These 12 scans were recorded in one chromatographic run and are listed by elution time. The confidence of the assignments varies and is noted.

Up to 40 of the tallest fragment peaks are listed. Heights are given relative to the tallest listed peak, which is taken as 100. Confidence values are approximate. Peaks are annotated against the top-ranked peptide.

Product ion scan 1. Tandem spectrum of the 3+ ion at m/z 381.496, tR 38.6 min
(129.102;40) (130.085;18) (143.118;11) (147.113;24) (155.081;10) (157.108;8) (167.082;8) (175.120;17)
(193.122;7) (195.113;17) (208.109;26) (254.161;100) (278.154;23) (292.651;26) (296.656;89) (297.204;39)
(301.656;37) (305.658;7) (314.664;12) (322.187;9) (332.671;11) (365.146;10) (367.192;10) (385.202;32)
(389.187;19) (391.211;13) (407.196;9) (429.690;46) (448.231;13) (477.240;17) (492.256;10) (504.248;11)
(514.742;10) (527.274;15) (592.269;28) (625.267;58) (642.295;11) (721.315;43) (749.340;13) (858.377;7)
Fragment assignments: 147.113 y1 +K | 278.154 y2 +M | 407.196 y3 +E | 504.248 y4 +P | 254.161 b2 +RP | 385.202 b3 +M | 129.102 y1-H2O | 130.085 y1-NH3 | 389.187 y3-H2O | 367.192 b3-H2O
Shortlist:
1. RPMSS[Phospho]PEMK (likely, 80%)
2. RPMS[Phospho]SPEMK (unlikely, 20%)
Localization is not certain.
From protein: Host cell factor 1 (HCFC1, P51610)

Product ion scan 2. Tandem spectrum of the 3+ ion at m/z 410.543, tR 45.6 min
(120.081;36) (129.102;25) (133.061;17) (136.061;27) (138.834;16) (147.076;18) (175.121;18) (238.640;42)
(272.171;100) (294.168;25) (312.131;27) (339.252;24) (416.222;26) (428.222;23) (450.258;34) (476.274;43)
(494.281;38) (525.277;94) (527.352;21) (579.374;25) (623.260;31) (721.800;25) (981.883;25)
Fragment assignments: 175.121 y1 +R | 272.171 y2 +P | 623.260 y5 +PSS[Phospho] | 312.131 y5^2 | 294.168 b2 +RH | 494.281 b4 +VT | 428.222 y4-H3PO4 | 525.277 y5-H3PO4 | 476.274 b4-H2O | 238.640 b4-H2O^2
Shortlist:
1. RHVTLPSS[Phospho]PR (probable, 90%)
2. RHVTLPS[Phospho]SPR (unlikely, 5%)
Localization is not certain.
Mods: phosphorylation on S8
Bond coverage: 5 of 9
From protein: E3 ubiquitin-protein ligase UBR4 (UBR4, Q5T4S7)
Stretches of unproven order: R1-H2, V3-T4, P6-S8

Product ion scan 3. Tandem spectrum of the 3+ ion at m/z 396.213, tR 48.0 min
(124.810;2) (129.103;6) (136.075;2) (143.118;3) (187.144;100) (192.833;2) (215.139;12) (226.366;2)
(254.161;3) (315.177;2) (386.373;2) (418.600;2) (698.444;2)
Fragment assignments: no assignments
Shortlist: not identified

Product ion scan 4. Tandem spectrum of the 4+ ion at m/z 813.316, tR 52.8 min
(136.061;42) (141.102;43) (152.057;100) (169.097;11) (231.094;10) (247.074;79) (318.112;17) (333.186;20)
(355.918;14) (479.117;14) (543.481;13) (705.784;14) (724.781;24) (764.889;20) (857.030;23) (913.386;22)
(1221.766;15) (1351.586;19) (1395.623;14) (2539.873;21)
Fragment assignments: 333.186 y3 +TGR | 247.074 b2 +MD | 318.112 b3 +A | 724.781 y14-H3PO4^2
Shortlist:
1. MDAPASGSAC[Carbamidomethyl]SGLNKQEPGGS[Phospho]HGS[Phospho]ETEDTGR (unlikely, 20%)
2. MDAPASGSAC[Carbamidomethyl]SGLNKQEPGGS[Phospho]HGSET[Phospho]EDTGR (unlikely, 15%)
3. MDAPASGSAC[Carbamidomethyl]SGLNKQEPGGSHGS[Phospho]ET[Phospho]EDTGR (unlikely, 10%)
Localization is not certain.

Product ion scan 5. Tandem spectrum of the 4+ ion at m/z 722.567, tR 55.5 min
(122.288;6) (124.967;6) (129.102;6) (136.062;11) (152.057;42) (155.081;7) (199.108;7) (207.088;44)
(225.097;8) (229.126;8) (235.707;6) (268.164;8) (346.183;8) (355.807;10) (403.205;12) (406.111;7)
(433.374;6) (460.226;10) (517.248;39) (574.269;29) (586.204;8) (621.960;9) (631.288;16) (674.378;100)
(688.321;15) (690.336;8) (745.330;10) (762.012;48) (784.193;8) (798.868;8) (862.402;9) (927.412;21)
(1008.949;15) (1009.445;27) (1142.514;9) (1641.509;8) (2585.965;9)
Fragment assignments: 346.183 y4 | 403.205 y5 +G | 460.226 y6 +G | 517.248 y7 +G | 574.269 y8 +G | 631.288 y9 +G | 745.330 y11 +GG | 268.164 int(PGI)
Shortlist:
1. AHT[Phospho]PTPGIYM[Oxidation]GRPTHSGGGGGGGGGGGGGGGGR (possible, 45%)
2. AHTPT[Phospho]PGIYM[Oxidation]GRPTHSGGGGGGGGGGGGGGGGR (unlikely, 35%)
3. AHTPTPGIYM[Oxidation]GRPTHS[Phospho]GGGGGGGGGGGGGGGGR (unlikely, 5%)
Localization is not certain.
From protein: Transformer-2 protein homolog alpha (TRA2A, Q13595)

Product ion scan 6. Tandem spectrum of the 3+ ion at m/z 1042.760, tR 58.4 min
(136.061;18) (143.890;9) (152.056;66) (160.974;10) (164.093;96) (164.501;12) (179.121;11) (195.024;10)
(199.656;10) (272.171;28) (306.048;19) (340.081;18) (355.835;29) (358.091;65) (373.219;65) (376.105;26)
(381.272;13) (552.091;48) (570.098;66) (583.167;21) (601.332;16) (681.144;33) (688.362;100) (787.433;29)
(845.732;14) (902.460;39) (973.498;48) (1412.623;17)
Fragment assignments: no assignments
Shortlist: unidentified

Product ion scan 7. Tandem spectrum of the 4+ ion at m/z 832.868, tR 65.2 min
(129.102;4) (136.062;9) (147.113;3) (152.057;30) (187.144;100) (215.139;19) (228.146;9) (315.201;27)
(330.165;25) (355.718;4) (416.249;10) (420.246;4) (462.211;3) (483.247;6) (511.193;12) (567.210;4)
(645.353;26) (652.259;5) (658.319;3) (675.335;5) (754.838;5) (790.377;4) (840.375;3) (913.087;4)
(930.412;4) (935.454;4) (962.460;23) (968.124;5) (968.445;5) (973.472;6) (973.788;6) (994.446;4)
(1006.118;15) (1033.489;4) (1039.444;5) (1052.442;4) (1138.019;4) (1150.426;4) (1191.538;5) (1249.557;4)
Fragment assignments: 147.113 y1 +K | 420.246 y4 +SSV | 645.353 y6 +PQ | 215.139 b2 +TI | 330.165 b3 +D | 129.102 y1-H2O | 315.201 y3-H2O | 187.144 a2
Shortlist:
1. TIDLGAAAHYTGDKAS[Phospho]PDQNASTHT[Phospho]PQSSVK (unlikely, 15%)
2. TIDLGAAAHYTGDKAS[Phospho]PDQNAS[Phospho]THTPQSSVK (unlikely, 10%)
3. TIDLGAAAHYTGDKAS[Phospho]PDQNAST[Phospho]HTPQSSVK (unlikely, 5%)
Localization is not certain.

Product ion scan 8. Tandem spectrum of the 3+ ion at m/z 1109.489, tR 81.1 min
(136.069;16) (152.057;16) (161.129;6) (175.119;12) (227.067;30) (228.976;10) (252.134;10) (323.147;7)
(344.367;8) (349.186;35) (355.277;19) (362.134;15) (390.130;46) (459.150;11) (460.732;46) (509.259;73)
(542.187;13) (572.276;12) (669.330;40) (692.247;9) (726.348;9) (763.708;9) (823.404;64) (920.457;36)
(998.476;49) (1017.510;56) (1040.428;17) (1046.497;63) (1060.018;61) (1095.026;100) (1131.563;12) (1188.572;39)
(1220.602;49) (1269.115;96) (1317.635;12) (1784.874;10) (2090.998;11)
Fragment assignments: 175.119 y1 +R | 572.276 y6 | 669.330 y7 +P | 726.348 y8 +G | 823.404 y9 +P | 920.457 y10 +P | 460.732 y10^2 | 1017.510 y11 +P | 509.259 y11^2 | 1188.572 y14 +GGG | 1046.497 y27^2 | 1095.026 y28^2 +P | 1269.115 y32^2 | 1317.635 y34-NH3^2 | 227.067 b2-H3PO4 | 390.130 b3-H3PO4 | 692.247 b7-H3PO4 | 1040.428 b11-H3PO4 | 252.134 int(GPP) | 349.186 int(GPPP)
Shortlist:
1. [Acetyl]-S[Phospho]DYSTGGPPPGPPPPAGGGGGAGGAGGGPPPGPPGAGDR (probable, 85%)
Mods: acetylation on the N-terminus and phosphorylation on S1
Bond coverage: 11 of 38
From protein: Far upstream element-binding protein 2 (KHSRP, Q92945)
Stretches of unproven order: S1-G7, P8-G11, P13-A25, P34-D38

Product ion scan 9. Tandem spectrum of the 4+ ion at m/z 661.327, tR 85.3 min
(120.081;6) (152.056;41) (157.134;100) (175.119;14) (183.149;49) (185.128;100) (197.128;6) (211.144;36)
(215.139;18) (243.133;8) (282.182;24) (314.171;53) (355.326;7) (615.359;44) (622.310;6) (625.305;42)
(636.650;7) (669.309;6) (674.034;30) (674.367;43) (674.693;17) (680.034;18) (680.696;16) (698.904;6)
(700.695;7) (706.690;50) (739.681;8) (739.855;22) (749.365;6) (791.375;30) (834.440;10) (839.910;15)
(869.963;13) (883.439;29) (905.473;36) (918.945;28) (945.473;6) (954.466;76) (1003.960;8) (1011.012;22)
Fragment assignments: 175.119 y1 +R | 625.305 y5 | 669.309 y17^3 | 185.128 b2 +AL | 314.171 b3 +E | 791.375 y7-H3PO4 | 739.855 y12-H3PO4^2 | 839.910 y14-H3PO4^2 | 918.945 y16-H3PO4^2 | 954.466 y17-H3PO4^2 | 1011.012 y18-H3PO4^2 | 157.134 a2 | 183.149 int(LP-CO) | 211.144 int(LP) | 215.139 int(LE-CO) | 243.133 int(LE) | 282.182 int(PLA)
Shortlist:
1. ALELPLAASSIPRPRT[Phospho]PS[Phospho]PESHR (probable, 95%)
Mods: phosphorylation on T16 and phosphorylation on S18
Bond coverage: 5 of 22
From protein: Microtubule-associated protein 1S (MAP1S, Q66K74)
Stretches of unproven order: A1-L2, L4-L6, A7-S18, P19-H22

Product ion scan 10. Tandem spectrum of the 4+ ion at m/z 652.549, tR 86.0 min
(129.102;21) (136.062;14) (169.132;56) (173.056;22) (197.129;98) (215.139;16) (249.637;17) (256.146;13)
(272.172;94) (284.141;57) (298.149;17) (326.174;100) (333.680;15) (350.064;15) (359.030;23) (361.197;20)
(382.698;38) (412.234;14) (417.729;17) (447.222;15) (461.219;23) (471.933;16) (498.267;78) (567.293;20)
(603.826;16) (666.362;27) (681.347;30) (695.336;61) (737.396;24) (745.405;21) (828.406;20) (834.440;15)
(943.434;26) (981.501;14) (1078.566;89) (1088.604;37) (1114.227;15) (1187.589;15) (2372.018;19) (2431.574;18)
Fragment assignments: 567.293 b5 | 666.362 b6 +V | 333.680 b6^2 | 737.396 b7 +A | 834.440 b8 +P | 417.729 b8^2 | 129.102 y1-H2O | 2372.018 y18-NH3
Shortlist:
1. AFYKGVAPLWMRQIPY[Phospho]T[Phospho]M[Oxidation]MK (unlikely, 25%)
2. AFYKGVAPLWMRQIPY[Phospho]T[Phospho]MM[Oxidation]K (unlikely, 25%)
3. AFYKGVAPLWM[Oxidation]RQIPY[Phospho]T[Phospho]MMK (unlikely, 10%)
Localization is not certain.

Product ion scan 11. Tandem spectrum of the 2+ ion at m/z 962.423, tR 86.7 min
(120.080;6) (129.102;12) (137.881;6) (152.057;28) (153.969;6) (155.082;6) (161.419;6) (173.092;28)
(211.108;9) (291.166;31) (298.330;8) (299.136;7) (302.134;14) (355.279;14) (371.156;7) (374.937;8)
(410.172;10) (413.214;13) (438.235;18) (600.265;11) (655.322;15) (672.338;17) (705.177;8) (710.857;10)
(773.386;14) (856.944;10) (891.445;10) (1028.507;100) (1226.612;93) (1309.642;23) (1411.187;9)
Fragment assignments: 291.166 y3 +SGK | 438.235 y4 +F | 672.338 y6 +SF | 773.386 y7 +T | 1028.507 y10 +PSA | 1226.612 y12 +PT | 173.092 b2 +TA | 302.134 b3 +E | 129.102 y1-H2O | 1309.642 y13-H3PO4 | 655.322 y13-H3PO4^2 | 155.082 b2-H2O | 371.156 b4-H2O | 600.265 b6-H3PO4 | 120.080 immonium F
Shortlist:
1. TAESQT[Phospho]PTPSATSFFSGK (probable, 90%)
2. TAES[Phospho]QTPTPSATSFFSGK (unlikely, 5%)
Localization is not certain.
Mods: phosphorylation on T6
Bond coverage: 8 of 17
From protein: Double-stranded RNA-specific adenosine deaminase (ADAR, P55265)
Stretches of unproven order: T1-A2, S4-T6, P7-T8, P9-A11, S13-F14, S16-K18

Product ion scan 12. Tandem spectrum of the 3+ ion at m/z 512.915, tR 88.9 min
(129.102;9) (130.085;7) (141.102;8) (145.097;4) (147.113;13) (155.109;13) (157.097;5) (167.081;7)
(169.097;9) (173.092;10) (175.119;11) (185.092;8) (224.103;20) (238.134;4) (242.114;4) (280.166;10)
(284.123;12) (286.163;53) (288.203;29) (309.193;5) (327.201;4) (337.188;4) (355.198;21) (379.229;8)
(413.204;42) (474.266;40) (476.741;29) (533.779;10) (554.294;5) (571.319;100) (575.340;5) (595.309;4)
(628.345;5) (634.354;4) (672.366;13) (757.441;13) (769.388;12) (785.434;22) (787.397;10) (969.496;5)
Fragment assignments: 175.119 y1 +R | 288.203 y2 +L | 474.266 y4 +GE | 571.319 y5 +P | 286.163 y5^2 | 672.366 y6 +T | 787.397 y7 +D | 173.092 b2 +AT | 554.294 y5-NH3 | 769.388 y7-H2O | 969.496 y9-H3PO4 | 533.779 y10-H3PO4^2 | 242.114 b3-H2O | 355.198 b4-H2O | 145.097 a2 | 284.123 int(PGE)
Shortlist:
1. ATSLPS[Phospho]LDTPGELR (probable, 85%)
2. ATS[Phospho]LPSLDTPGELR (unlikely, 15%)
Localization is not certain.
Mods: phosphorylation on S6
Bond coverage: 7 of 13
From protein: Docking protein 3 (DOK3, Q7L591)
Stretches of unproven order: A1-T2, S3-L7, G11-E12

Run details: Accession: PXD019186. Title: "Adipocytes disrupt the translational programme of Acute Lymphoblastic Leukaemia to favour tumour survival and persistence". Sampled organism(s): Homo sapiens. Sample conditions: strain: Nalm-6; material: leukaemia cells isolated from co-culture; health: acute lymphoblastic leukaemia; medium: RPMI 1640 with 10% FBS; extract: phosphopeptides (TiO2 enrichment). Peptides were generated by digestion with trypsin. The instrument in this experiment was Q Exactive.